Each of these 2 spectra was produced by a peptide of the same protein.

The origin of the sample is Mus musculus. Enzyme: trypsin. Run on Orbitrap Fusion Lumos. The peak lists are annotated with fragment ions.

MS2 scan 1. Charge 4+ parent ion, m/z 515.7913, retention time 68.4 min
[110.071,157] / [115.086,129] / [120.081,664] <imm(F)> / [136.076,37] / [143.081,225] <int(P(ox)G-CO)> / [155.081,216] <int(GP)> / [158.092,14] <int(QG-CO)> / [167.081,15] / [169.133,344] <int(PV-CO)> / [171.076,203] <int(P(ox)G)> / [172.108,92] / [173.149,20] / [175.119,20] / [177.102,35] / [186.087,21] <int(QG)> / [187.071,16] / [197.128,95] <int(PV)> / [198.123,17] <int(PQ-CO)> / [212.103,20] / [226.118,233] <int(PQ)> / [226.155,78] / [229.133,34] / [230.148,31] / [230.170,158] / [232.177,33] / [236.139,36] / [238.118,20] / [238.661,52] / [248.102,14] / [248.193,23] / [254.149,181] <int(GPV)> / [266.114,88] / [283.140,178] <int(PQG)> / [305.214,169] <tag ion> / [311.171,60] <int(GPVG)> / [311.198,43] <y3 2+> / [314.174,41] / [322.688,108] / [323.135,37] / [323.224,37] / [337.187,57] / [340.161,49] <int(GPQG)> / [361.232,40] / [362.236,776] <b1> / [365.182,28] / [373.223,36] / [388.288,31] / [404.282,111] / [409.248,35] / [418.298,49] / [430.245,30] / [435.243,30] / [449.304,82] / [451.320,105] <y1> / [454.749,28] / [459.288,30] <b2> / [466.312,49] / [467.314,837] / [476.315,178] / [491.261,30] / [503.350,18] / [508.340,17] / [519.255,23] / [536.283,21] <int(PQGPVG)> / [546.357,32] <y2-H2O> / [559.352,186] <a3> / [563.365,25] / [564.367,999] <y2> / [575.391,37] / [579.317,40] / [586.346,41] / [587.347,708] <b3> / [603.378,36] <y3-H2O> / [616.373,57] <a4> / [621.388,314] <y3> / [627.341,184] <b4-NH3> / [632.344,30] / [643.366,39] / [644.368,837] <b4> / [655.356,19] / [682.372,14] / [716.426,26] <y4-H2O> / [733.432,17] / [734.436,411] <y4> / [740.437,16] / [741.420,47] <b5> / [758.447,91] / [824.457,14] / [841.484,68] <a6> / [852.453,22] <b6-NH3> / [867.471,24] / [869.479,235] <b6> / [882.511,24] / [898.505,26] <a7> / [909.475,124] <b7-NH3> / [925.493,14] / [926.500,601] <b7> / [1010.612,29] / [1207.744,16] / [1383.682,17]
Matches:
* (tmtpro)-GPQGPQGPVGFP(ox)GP(ox)K(tmtpro) (very likely)

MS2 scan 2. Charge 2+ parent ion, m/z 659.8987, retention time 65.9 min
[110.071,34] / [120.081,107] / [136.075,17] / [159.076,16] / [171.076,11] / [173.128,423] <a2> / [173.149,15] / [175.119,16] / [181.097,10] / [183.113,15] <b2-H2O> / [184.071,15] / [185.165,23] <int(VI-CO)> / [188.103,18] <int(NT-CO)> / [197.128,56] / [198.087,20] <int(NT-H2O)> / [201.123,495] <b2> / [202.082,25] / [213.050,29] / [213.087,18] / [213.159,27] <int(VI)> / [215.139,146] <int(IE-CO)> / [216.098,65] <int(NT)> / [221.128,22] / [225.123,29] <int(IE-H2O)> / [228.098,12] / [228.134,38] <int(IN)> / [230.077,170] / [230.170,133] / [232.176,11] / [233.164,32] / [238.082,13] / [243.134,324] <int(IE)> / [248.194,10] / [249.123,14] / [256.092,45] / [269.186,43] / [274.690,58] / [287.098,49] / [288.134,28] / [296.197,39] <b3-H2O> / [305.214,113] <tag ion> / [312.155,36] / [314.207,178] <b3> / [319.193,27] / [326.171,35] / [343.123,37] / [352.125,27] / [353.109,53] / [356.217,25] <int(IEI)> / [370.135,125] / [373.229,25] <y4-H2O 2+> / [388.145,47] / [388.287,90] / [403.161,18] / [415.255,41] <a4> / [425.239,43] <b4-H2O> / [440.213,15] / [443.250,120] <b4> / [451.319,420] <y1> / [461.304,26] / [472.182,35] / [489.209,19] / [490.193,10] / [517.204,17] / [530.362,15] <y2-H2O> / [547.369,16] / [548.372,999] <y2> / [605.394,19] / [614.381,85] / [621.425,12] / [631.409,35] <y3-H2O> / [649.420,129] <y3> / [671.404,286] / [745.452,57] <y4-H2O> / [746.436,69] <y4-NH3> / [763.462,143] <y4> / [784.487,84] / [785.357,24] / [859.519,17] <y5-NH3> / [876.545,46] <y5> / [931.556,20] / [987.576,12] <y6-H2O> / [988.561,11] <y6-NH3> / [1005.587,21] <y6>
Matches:
* TVIEINTPK(tmtpro) (near certain)

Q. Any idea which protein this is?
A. Collagen alpha-1(XI) chain (Col11a1, Q61245).